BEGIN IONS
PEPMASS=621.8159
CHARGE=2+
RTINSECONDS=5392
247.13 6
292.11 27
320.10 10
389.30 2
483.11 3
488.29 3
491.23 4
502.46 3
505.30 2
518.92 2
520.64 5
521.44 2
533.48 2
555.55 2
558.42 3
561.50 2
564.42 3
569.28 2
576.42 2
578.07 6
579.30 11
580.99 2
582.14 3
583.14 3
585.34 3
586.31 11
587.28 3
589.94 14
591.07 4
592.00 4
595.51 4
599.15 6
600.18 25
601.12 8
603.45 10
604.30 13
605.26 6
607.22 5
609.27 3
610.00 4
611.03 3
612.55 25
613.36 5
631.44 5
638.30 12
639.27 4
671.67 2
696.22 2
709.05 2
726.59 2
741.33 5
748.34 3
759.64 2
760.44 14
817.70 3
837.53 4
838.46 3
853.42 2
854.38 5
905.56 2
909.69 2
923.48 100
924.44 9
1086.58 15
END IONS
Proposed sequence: [Carbamidomethyl]-VYYEELLEK, highly likely, 85%
Mods: carbamidomethylation on the N-terminus
Molecular formula: C58H87N11O19
Theoretical neutral mass: 1241.6180 Da
Share of listed intensity explained: 42%
Bond coverage: 6 of 8
Taxon: Bacillus subtilis
Order taken from the database: L7-K9
Fragment annotation: a2+ = 292.11, b2+ = 320.10, y3+ = 389.30, y4+ = 502.46, y5+ = 631.44, b5+ = 741.33, y6+ = 760.44, b6+ = 854.38, y7-H2O+ = 905.56, y7+ = 923.48, y7+ M+1 = 924.44, y8+ = 1086.58

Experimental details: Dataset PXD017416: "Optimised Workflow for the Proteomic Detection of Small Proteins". Sampled organism(s): Bacillus subtilis subsp. subtilis str. 168. Cells sonicated; optional small-protein enrichment on 8.5 nm pore styrene-divinylbenzene resin; TCEP/iodoacetamide; digestion with trypsin, Lys-C or Arg-C (RapiGest in main experiment); C18 tips; nanoLC C18 20 cm; top20 CID on Orbitrap Elite or top10 HCD on Q Exactive. Sample conditions: strain: 168 trp+; material: cells; extract: Lys-C digest; method: LTQ Orbitrap Elite, CID. Proteins were subjected to digestion with trypsin. The data were collected using CID fragmentation. MS2 resolution: low (0.5 m/z tolerance).